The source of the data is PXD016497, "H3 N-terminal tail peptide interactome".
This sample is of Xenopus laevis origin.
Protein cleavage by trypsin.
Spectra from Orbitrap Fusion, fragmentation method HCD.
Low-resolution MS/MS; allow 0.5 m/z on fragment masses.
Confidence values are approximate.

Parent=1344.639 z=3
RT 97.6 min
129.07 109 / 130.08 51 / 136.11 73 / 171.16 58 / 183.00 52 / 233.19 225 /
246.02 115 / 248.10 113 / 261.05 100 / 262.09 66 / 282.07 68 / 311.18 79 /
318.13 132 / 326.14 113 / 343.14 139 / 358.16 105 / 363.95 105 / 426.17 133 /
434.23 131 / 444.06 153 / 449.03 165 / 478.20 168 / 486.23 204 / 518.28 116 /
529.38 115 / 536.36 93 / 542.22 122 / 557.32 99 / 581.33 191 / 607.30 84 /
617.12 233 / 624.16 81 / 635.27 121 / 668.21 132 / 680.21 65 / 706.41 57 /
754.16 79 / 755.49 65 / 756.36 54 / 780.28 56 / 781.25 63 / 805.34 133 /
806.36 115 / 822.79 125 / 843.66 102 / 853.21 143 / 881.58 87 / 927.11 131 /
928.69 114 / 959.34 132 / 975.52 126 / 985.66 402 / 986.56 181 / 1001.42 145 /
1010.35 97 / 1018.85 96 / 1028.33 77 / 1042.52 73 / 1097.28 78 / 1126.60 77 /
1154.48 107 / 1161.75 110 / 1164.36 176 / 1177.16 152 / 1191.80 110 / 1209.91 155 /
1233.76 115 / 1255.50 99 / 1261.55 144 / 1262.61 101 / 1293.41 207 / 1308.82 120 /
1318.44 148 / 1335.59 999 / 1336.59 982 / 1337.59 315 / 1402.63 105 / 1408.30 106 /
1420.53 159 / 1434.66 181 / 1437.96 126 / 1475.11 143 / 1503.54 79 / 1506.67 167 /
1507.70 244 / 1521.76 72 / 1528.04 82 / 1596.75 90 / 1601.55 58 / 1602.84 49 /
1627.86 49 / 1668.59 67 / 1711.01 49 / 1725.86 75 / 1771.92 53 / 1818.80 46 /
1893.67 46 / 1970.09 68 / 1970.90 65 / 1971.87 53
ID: MNPYPVPEHLDNVPTTSGIPYGMSVPLDESNVFADTK
Estimated confidence: 99%
Modified residues: none | Calculated mass: 4030.8969 Da | Matched intensity: 38% | Cleavages seen: 15 of 36 | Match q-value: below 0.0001 | Neutral mass: 4030.895 Da
Assignments:
* 248.10 = y2 +TK
* 434.23 = y4 +AD
* 581.33 = y5 +F
* 680.21 = y6 +V
* 1010.35 = y9 +ESN
* 1335.59 = y12 +PLD
* 668.21 = y12++
* 1434.66 = y13 +V
* 1521.76 = y14 +S
* 985.66 = y18++
* 1164.36 = y22++
* 246.02 = b2 +MN
* 343.14 = b3 +P
* 1293.41 = b11
* 1506.67 = b13 +NV
* 853.21 = b15++ +PT
* 975.52 = b18++ +TSG
* 129.07 = y1-H2O
* 326.14 = b3-NH3
* 781.25 = b7-H2O
* 478.20 = a4
* 136.11 = immonium Y
* 1336.59 = y12 M+1